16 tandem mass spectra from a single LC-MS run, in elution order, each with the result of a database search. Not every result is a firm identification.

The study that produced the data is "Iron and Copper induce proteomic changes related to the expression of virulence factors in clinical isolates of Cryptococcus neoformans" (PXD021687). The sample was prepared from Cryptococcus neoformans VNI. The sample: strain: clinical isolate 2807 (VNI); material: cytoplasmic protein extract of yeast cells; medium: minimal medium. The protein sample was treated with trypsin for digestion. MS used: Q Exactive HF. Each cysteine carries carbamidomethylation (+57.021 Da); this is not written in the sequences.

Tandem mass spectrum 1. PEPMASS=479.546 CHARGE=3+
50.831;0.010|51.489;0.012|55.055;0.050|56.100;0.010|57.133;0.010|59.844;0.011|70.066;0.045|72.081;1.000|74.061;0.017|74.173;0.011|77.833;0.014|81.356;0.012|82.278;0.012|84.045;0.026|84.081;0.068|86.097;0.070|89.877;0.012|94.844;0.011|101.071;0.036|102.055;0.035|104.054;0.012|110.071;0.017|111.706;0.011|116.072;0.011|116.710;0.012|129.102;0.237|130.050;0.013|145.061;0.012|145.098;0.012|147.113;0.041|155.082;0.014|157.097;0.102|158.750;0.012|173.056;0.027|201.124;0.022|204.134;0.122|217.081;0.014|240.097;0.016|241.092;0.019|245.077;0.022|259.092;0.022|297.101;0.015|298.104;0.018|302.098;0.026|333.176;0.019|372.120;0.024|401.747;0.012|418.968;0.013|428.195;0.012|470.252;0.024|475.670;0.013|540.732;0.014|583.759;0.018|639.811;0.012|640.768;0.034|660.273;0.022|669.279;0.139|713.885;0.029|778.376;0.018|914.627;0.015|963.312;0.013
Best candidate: VGDEEEDKAMEGK
Chance of being right: 99%
Modifications: none | Matched intensity: 74% | Residues whose order the peaks leave open: D3-E6, D7-M10
Ions assigned: 147.113 y1 | 74.061 y1^2 | 204.134 y2 | 333.176 y3 | 778.376 y7 | 640.768 y11^2 | 669.279 y12^2 | 157.097 b2 | 660.273 y12-18^2 | 129.102 a2 | 145.061 int(GD-28) | 173.056 int(GD) | 217.081 int(DE-28) | 245.077 int(DE) | 259.092 int(EE) | 302.098 int(GDE) | 72.081 immonium V | 84.045 immonium E-18 | 84.081 immonium K-17 | 102.055 immonium E | 104.054 immonium M

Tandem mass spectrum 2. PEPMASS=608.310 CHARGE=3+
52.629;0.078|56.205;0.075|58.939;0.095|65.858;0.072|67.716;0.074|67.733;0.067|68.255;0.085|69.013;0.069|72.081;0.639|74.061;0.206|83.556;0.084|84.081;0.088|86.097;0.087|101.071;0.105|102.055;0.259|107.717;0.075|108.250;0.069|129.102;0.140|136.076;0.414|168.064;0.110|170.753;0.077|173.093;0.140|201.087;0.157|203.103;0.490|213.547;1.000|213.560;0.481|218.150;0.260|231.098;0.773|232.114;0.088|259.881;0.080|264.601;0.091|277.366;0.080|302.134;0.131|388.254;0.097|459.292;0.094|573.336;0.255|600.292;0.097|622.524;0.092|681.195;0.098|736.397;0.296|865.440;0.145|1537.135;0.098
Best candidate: TEAQKETVAEYNAAVAK
Chance of being right: 99%
Modifications: none | Matched intensity: 59% | Residues whose order the peaks leave open: T1-E2, Q4-A9, A14-V15
Ions assigned: 74.061 y1^2 | 218.150 y2 | 388.254 y4 | 459.292 y5 | 573.336 y6 | 736.397 y7 | 865.440 y8 | 231.098 b2 | 302.134 b3 | 129.102 y1-18 | 203.103 a2 | 173.093 int(EA-28) | 201.087 int(EA) | 72.081 immonium V | 84.081 immonium K-17 | 101.071 immonium Q | 102.055 immonium E | 136.076 immonium Y

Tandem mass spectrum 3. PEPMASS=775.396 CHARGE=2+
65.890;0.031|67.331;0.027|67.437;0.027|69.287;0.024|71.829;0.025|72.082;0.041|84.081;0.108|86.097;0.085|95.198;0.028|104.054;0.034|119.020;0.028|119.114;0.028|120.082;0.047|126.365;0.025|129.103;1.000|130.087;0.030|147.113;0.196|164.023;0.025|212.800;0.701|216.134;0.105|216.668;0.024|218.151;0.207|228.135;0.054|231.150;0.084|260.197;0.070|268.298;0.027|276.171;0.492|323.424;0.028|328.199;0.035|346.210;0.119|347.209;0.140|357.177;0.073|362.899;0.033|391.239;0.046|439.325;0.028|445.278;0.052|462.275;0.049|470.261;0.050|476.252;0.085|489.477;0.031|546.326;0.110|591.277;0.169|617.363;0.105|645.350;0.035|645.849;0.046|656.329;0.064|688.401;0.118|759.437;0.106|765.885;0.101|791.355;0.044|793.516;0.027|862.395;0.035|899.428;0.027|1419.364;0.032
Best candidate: FKAEDEAAAATVQAK
Chance of being right: 99%
Modifications: none | Matched intensity: 60% | Residues whose order the peaks leave open: F1-K2, E6-A7
Ions assigned: 147.113 y1 | 218.151 y2 | 346.210 y3 | 445.278 y4 | 546.326 y5 | 617.363 y6 | 688.401 y7 | 759.437 y8 | 276.171 b2 | 347.209 b3 | 476.252 b4 | 591.277 b5 | 791.355 b7 | 862.395 b8 | 129.103 y1-18 | 130.087 y1-17 | 328.199 y3-18 | 72.082 immonium V | 84.081 immonium K-17 | 120.082 immonium F

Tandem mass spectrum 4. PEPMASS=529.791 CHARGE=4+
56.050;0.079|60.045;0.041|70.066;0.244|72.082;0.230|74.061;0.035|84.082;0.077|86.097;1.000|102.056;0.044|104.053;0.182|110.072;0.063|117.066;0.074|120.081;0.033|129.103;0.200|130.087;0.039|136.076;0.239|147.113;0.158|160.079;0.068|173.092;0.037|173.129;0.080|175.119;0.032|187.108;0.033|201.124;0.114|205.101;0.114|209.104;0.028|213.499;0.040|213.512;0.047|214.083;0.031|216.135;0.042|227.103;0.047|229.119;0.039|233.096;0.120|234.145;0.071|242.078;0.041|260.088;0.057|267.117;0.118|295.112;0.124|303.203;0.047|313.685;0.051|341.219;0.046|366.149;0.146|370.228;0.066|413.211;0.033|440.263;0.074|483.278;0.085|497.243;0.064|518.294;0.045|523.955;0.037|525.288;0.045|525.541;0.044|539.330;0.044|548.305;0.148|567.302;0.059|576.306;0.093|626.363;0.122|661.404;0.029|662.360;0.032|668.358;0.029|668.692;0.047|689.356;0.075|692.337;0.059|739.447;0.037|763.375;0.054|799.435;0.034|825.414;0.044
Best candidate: ISKDIDHGVVSPELSVHGVK
Chance of being right: 90%
Modifications: none | Matched intensity: 60% | Residues whose order the peaks leave open: K3-S11, P12-E13, G18-V19
Ions assigned: 147.113 y1 | 74.061 y1^2 | 303.203 y3 | 440.263 y4 | 539.330 y5 | 626.363 y6 | 313.685 y6^2 | 739.447 y7 | 370.228 y7^2 | 483.278 y9^2 | 668.358 y19^3 | 201.124 b2 | 576.306 b11^2 | 689.356 b13^2 | 129.103 y1-18 | 130.087 y1-17 | 567.302 b11-18^2 | 173.129 a2 | 525.288 parent-18^4 | 187.108 int(VS) | 216.135 int(SK) | 227.103 int(PE) | 229.119 int(DI) | 60.045 immonium S | 70.066 immonium P | 72.082 immonium V | 84.082 immonium K-17 | 86.097 immonium L/I | 102.056 immonium E | 110.072 immonium H | 525.541 parent-18^4 isotope | 668.692 y19^3 isotope

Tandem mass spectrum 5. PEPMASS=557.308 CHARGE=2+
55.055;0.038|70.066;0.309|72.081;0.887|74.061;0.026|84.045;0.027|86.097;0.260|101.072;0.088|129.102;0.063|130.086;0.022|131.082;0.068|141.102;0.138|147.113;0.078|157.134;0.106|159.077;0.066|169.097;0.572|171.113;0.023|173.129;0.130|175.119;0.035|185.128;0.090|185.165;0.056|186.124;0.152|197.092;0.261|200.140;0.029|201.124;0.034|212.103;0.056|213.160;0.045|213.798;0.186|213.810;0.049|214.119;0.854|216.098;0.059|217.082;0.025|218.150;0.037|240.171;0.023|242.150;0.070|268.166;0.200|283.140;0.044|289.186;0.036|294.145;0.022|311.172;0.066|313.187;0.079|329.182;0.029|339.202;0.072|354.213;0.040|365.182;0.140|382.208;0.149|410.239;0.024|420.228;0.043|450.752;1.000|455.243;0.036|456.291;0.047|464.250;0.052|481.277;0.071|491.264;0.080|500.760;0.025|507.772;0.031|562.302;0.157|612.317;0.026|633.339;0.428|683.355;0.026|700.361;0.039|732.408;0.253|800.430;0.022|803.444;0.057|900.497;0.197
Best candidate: VNPAVAAAMAAK
Chance of being right: 99%
Modifications: none | Matched intensity: 81% | Residues whose order the peaks leave open: none
Ions assigned: 147.113 y1 | 218.150 y2 | 289.186 y3 | 420.228 y4 | 491.264 y5 | 562.302 y6 | 633.339 y7 | 732.408 y8 | 803.444 y9 | 900.497 y10 | 450.752 y10^2 | 507.772 y11^2 | 214.119 b2 | 311.172 b3 | 382.208 b4 | 481.277 b5 | 129.102 y1-18 | 130.086 y1-17 | 200.140 y2-18 | 201.124 y2-17 | 197.092 b2-17 | 294.145 b3-17 | 365.182 b4-17 | 464.250 b5-17 | 186.124 a2 | 354.213 a4 | 141.102 int(PA-28) | 169.097 int(PA) | 171.113 int(AV) | 212.103 int(NP) | 242.150 int(AVA) | 268.166 int(PAV) | 283.140 int(NPA) | 313.187 int(AVAA) | 339.202 int(PAVA) | 410.239 int(PAVAA) | 70.066 immonium P | 72.081 immonium V

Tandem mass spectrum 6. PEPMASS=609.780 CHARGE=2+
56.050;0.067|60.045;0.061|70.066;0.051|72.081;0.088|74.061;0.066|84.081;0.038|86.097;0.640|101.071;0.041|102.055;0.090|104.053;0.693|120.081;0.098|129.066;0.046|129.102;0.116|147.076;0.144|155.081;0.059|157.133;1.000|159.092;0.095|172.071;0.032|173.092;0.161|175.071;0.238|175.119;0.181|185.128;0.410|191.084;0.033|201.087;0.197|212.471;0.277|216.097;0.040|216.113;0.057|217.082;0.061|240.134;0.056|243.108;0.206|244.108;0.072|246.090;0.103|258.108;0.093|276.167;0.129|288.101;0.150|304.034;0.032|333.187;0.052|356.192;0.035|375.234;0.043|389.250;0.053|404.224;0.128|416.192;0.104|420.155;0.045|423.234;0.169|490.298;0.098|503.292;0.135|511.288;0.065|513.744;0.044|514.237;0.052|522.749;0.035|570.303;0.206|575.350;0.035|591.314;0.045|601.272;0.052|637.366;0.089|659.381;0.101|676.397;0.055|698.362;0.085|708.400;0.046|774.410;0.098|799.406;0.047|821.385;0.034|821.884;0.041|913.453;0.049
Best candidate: SSMNTQFFTR
Chance of being right: 99%
Modifications: none | Matched intensity: 32% | Residues whose order the peaks leave open: none
Ions assigned: 175.119 y1 | 276.167 y2 | 423.234 y3 | 570.303 y4 | 698.362 y5 | 799.406 y6 | 913.453 y7 | 522.749 y8^2 | 175.071 b2 | 420.155 b4 | 513.744 y8-18^2 | 514.237 y8-17^2 | 288.101 b3-18 | 60.045 a1 | 147.076 a2 | 601.272 parent-17^2 | 74.061 immonium T | 101.071 immonium Q | 104.053 immonium M | 120.081 immonium F

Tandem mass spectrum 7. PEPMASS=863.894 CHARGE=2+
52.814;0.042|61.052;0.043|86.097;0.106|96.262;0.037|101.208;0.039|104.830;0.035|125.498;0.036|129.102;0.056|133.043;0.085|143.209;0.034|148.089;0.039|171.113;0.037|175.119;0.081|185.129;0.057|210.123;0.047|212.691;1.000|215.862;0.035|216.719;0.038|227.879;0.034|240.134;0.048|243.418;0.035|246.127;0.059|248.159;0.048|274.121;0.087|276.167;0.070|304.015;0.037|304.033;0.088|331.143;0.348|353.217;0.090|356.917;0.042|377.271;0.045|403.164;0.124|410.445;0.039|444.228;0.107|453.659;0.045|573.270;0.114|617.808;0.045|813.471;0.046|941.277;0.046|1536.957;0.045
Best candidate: AVCIEPYQEM(+15.99)VDTR
Chance of being right: 90%
Modifications: oxidation on M10 | Matched intensity: 31% | Residues whose order the peaks leave open: A1-V2, P6-D12
Ions assigned: 175.119 y1 | 276.167 y2 | 171.113 b2 | 331.143 b3 | 444.228 b4 | 573.270 b5 | 403.164 int(CIE) | 86.097 immonium L/I | 133.043 immonium C(cam)

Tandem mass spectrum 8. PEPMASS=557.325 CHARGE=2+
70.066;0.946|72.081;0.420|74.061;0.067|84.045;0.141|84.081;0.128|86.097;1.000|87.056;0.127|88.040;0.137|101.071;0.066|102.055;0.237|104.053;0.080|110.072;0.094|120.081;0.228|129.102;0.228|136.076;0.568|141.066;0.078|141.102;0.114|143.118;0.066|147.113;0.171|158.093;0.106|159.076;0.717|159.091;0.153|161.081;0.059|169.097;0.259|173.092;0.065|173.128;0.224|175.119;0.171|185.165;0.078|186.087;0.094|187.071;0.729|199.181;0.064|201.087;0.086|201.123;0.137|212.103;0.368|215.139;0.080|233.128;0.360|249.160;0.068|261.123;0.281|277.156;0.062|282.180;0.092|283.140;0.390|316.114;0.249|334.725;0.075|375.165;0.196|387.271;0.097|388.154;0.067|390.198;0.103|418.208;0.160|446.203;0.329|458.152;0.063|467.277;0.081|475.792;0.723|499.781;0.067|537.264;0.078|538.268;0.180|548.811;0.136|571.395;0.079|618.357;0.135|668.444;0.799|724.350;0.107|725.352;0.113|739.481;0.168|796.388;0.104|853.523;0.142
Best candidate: YPNAPAILVR
Chance of being right: 99%
Modifications: none | Matched intensity: 60% | Residues whose order the peaks leave open: A6-I7, L8-V9
Ions assigned: 175.119 y1 | 387.271 y3 | 571.395 y5 | 668.444 y6 | 334.725 y6^2 | 739.481 y7 | 853.523 y8 | 475.792 y9^2 | 261.123 b2 | 375.165 b3 | 446.203 b4 | 158.093 y1-17 | 467.277 y9-17^2 | 233.128 a2 | 418.208 a4 | 548.811 parent-17^2 | 141.102 int(AP-28) | 169.097 int(AP) | 186.087 int(NA) | 212.103 int(PN) | 282.180 int(PAI) | 283.140 int(PNA) | 70.066 immonium P | 72.081 immonium V | 86.097 immonium L/I | 87.056 immonium N | 136.076 immonium Y

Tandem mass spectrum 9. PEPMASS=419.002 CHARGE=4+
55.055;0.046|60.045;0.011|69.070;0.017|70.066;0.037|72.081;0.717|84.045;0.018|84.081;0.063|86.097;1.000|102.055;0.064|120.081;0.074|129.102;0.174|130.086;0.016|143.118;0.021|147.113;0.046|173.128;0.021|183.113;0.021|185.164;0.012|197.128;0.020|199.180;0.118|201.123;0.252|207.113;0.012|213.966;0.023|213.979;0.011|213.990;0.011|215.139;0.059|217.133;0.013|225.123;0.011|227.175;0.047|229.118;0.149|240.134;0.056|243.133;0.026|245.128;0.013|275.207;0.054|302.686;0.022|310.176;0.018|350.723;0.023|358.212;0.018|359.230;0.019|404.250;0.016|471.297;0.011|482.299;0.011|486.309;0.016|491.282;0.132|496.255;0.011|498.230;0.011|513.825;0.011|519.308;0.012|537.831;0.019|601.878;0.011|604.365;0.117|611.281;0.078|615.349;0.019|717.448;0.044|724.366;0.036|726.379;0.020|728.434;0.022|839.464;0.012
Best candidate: VELEKPFILLSEKK
Chance of being right: 99%
Modifications: none | Matched intensity: 86% | Residues whose order the peaks leave open: V1-E2, L3-E4, P6-I8
Ions assigned: 147.113 y1 | 275.207 y2 | 404.250 y3 | 491.282 y4 | 604.365 y5 | 302.686 y5^2 | 717.448 y6 | 359.230 y6^2 | 537.831 y9^2 | 601.878 y10^2 | 482.299 y12^3 | 229.118 b2 | 129.102 y1-18 | 130.086 y1-17 | 201.123 a2 | 199.180 int(IL-28) | 215.139 int(EL-28) | 217.133 int(PF-28) | 225.123 int(EL-18) | 227.175 int(IL) | 243.133 int(EL) | 245.128 int(PF) | 358.212 int(PFI) | 471.297 int(PFIL) | 486.309 int(KPFI) | 60.045 immonium S | 70.066 immonium P | 72.081 immonium V | 84.045 immonium E-18 | 84.081 immonium K-17 | 86.097 immonium L/I | 102.055 immonium E | 120.081 immonium F

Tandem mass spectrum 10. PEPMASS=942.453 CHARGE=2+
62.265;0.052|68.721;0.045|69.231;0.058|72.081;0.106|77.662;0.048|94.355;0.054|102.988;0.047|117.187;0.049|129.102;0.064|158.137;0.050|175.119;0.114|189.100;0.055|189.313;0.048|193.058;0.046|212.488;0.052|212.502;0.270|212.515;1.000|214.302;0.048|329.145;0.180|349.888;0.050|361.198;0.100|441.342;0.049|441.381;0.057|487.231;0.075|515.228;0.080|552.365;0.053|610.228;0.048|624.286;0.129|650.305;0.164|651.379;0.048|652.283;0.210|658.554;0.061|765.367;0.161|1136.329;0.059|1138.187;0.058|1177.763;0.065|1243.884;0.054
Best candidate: VNDWHLNNAGIAAM(+15.99)WR
Chance of being right: 90%
Modifications: oxidation on M14 | Matched intensity: 34% | Residues whose order the peaks leave open: V1-D3, N7-I11, A12-M14
Ions assigned: 175.119 y1 | 361.198 y2 | 650.305 y5 | 329.145 b3 | 515.228 b4 | 652.283 b5 | 765.367 b6 | 487.231 a4 | 624.286 a5 | 72.081 immonium V

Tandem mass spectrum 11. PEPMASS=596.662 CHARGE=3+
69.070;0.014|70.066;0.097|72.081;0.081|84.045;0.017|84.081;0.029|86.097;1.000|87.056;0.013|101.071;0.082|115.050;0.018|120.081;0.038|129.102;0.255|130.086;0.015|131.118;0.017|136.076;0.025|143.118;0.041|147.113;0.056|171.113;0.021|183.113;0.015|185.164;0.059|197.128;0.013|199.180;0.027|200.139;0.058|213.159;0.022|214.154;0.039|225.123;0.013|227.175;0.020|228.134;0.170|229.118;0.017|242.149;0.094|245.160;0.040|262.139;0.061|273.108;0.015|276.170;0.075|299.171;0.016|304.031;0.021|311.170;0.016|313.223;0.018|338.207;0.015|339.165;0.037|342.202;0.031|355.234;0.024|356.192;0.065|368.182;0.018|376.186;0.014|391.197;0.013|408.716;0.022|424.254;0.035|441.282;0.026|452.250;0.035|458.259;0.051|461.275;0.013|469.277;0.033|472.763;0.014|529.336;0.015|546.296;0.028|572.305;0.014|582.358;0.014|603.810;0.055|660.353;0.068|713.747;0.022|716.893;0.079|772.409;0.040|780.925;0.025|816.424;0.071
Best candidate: GGIQLLDFKPFNPVDK
Chance of being right: 99%
Modifications: none | Matched intensity: 89% | Residues whose order the peaks leave open: P10-F11, P13-V14
Ions assigned: 147.113 y1 | 262.139 y2 | 458.259 y4 | 572.305 y5 | 816.424 y7 | 408.716 y7^2 | 472.763 y8^2 | 546.296 y9^2 | 603.810 y10^2 | 660.353 y11^2 | 716.893 y12^2 | 780.925 y13^2 | 115.050 b2 | 228.134 b3 | 356.192 b4 | 469.277 b5 | 582.358 b6 | 129.102 y1-18 | 130.086 y1-17 | 772.409 y13-17^2 | 339.165 b4-17 | 452.250 b5-17 | 87.056 a2 | 200.139 a3 | 441.282 a5 | 143.118 int(GI-28) | 171.113 int(GI) | 197.128 int(PV) | 199.180 int(LL-28) | 214.154 int(IQ-28) | 227.175 int(LL) | 229.118 int(LD) | 242.149 int(IQ) | 276.170 int(FK) | 299.171 int(GIQ) | 311.170 int(NPV) | 342.202 int(LLD) | 355.234 int(IQL) | 376.186 int(LDF) | 391.197 int(DFK) | 70.066 immonium P | 72.081 immonium V | 84.045 immonium Q-17 | 84.081 immonium K-17 | 86.097 immonium L/I | 101.071 immonium Q | 120.081 immonium F

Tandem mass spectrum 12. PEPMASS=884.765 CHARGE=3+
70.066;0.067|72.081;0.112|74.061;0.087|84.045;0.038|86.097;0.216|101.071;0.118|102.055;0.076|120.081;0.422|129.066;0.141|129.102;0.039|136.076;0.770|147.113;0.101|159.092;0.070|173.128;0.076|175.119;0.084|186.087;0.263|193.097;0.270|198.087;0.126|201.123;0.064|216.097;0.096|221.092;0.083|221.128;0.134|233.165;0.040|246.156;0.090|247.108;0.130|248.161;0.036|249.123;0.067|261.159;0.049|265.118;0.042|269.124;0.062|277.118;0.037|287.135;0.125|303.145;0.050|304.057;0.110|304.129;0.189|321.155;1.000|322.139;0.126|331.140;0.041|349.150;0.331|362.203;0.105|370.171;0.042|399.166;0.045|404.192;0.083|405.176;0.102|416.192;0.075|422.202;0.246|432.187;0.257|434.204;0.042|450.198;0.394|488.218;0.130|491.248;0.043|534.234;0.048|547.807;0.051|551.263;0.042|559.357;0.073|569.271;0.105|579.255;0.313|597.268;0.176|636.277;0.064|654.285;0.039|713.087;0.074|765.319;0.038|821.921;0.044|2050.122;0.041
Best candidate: GAGYTFGQDISEAFNHNNGLTLVAR
Chance of being right: 90%
Modifications: none | Matched intensity: 79% | Residues whose order the peaks leave open: G1-A2, Q8-I10, S11-N15, H16-L20, T21-V23
Ions assigned: 175.119 y1 | 246.156 y2 | 559.357 y5 | 547.807 y10^2 | 821.921 y15^2 | 129.066 b2 | 186.087 b3 | 349.150 b4 | 450.198 b5 | 597.268 b6 | 654.285 b7 | 331.140 b4-18 | 432.187 b5-18 | 579.255 b6-18 | 636.277 b7-18 | 765.319 b8-17 | 101.071 a2 | 321.155 a4 | 422.202 a5 | 569.271 a6 | 173.128 int(IS-28) | 193.097 int(GY-28) | 201.123 int(IS) | 221.092 int(GY) | 221.128 int(TF-28) | 247.108 int(YT-18) | 249.123 int(TF) | 265.118 int(YT) | 304.129 int(GYT-18) | 322.139 int(GYT) | 434.204 int(TFGQ) | 72.081 immonium V | 74.061 immonium T | 84.045 immonium E-18 | 86.097 immonium L/I | 102.055 immonium E | 120.081 immonium F | 136.076 immonium Y

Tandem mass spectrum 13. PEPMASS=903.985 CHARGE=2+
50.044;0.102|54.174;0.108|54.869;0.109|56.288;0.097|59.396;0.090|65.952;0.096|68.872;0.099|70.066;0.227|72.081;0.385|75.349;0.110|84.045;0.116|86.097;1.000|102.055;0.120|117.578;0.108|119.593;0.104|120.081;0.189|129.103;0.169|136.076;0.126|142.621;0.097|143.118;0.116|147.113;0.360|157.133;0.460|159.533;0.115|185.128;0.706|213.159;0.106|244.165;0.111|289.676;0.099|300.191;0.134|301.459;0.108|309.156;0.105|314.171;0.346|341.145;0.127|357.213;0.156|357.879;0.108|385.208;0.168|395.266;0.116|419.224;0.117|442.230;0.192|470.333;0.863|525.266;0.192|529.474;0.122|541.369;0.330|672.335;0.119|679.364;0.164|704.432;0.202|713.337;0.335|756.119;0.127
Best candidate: AIEAGTFGDGAIYAPLLK
Chance of being right: 90%
Modifications: none | Matched intensity: 64% | Residues whose order the peaks leave open: A1-I2, T6-I12, P15-L17
Ions assigned: 147.113 y1 | 470.333 y4 | 541.369 y5 | 704.432 y6 | 185.128 b2 | 314.171 b3 | 385.208 b4 | 442.230 b5 | 129.103 y1-18 | 525.266 b6-18 | 672.335 b7-18 | 157.133 a2 | 357.213 a4 | 395.266 int(APLL) | 70.066 immonium P | 84.045 immonium E-18 | 86.097 immonium L/I | 102.055 immonium E | 120.081 immonium F | 136.076 immonium Y

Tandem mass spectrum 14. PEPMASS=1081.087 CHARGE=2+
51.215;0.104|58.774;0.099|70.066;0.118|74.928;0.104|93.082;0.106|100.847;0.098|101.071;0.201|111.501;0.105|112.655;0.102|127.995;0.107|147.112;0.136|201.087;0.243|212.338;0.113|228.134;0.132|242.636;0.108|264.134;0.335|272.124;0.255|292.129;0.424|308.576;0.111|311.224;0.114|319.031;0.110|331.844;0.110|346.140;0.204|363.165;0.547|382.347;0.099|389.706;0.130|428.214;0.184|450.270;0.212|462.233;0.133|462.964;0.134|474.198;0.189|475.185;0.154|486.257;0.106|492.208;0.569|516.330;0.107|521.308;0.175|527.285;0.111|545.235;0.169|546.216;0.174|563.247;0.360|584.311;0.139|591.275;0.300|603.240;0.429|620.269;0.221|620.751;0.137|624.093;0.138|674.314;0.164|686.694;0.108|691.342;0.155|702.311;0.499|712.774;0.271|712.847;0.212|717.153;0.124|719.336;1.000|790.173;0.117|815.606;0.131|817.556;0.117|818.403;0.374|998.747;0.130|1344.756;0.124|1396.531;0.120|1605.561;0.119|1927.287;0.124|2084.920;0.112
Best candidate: QYAEAGVVPSLVAGANIAGFVK
Chance of being right: 90%
Modifications: none | Matched intensity: 58% | Residues whose order the peaks leave open: Q1-Y2, P9-I17, G19-V21
Ions assigned: 147.112 y1 | 450.270 y4 | 521.308 y5 | 292.129 b2 | 363.165 b3 | 492.208 b4 | 563.247 b5 | 620.269 b6 | 719.336 b7 | 818.403 b8 | 346.140 b3-17 | 474.198 b4-18 | 475.185 b4-17 | 545.235 b5-18 | 546.216 b5-17 | 603.240 b6-17 | 702.311 b7-17 | 101.071 a1 | 264.134 a2 | 691.342 a7 | 201.087 int(AE) | 228.134 int(NI) | 272.124 int(AEA) | 70.066 immonium P

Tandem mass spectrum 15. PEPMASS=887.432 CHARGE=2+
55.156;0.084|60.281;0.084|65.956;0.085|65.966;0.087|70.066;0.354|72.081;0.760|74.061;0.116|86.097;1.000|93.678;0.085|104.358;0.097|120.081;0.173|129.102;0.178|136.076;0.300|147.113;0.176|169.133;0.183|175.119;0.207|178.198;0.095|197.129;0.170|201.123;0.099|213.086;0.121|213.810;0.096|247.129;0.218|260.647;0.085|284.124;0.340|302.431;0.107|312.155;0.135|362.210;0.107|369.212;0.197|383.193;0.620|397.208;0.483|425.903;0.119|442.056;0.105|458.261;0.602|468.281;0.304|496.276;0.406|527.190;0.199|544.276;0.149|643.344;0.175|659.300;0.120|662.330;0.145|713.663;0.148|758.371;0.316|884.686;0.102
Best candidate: VPDALFDPAWLNMER
Chance of being right: 98%
Modifications: none | Matched intensity: 63% | Residues whose order the peaks leave open: V1-P2, P8-W10, L11-E14
Ions assigned: 175.119 y1 | 662.330 y5 | 197.129 b2 | 312.155 b3 | 383.193 b4 | 496.276 b5 | 643.344 b6 | 758.371 b7 | 169.133 a2 | 468.281 a5 | 213.086 int(PD) | 284.124 int(PDA) | 397.208 int(PDAL) | 544.276 int(PDALF) | 659.300 int(PDALFD) | 70.066 immonium P | 72.081 immonium V | 86.097 immonium L/I | 120.081 immonium F

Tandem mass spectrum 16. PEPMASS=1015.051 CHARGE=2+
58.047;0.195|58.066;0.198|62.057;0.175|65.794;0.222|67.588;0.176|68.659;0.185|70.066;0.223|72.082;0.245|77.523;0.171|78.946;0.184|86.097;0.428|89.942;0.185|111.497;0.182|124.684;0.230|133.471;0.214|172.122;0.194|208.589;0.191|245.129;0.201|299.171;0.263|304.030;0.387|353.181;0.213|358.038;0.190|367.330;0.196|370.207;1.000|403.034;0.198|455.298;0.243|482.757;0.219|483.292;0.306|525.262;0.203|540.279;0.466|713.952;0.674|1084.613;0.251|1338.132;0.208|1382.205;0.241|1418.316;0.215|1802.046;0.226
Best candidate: ALNALSTPLFNALNAELEK
Chance of being right: 60%
Ions assigned: 299.171 b3 | 370.207 b4 | 483.292 b5 | 353.181 b4-17 | 455.298 a5 | 70.066 immonium P | 86.097 immonium L/I